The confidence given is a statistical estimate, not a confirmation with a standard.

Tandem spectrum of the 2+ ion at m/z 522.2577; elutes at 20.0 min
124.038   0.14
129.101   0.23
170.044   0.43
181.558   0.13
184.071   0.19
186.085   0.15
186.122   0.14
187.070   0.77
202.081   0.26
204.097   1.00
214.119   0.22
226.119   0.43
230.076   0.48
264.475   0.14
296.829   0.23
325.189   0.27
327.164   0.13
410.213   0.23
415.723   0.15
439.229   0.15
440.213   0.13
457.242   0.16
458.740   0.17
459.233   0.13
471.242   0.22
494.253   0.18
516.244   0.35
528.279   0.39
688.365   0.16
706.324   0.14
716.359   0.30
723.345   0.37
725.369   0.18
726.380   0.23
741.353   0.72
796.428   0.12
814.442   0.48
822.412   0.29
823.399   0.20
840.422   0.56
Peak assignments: 204.097: y(2) +NA, 528.279: y(6), 814.442: y(9) +GKT, 230.076: b(2) +ND, 516.244: b(5) +GKT, 741.353: b(8) +PGA, 840.422: b(9) +V, 186.085: y(2)-H2O, 187.070: y(2)-NH3, 796.428: y(9)-H2O, 723.345: b(8)-H2O, 822.412: b(9)-H2O, 823.399: b(9)-NH3, 202.081: a(2), 186.122: internal-GK, 214.119: internal-VN, 226.119: internal-PGA, 325.189: internal-PGAV, 439.229: internal-PGAVN
Sequence: NDGKTPGAVNA
P(correct): 90%
Molecular formula: C42H70N14O17
Theoretical neutral mass: 1042.5043 Da
Error: -3.3 ppm
Intensity explained: 65%
Backbone bonds with an ion: 4 of 10
Species: Homo sapiens
Stretches of unproven order: N1-D2, G3-T5, P6-A8, N10-A11

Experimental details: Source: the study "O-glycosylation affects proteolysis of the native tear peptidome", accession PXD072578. Source organism: Homo sapiens. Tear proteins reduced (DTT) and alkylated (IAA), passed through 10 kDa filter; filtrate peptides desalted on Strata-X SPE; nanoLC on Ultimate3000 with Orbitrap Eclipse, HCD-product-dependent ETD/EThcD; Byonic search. The sample: material: tear fluid; extract: endogenous peptides (10 kDa filtrate). The samples were not digested with a protease. Instrument used: Orbitrap Eclipse. Fragmentation used: HCD.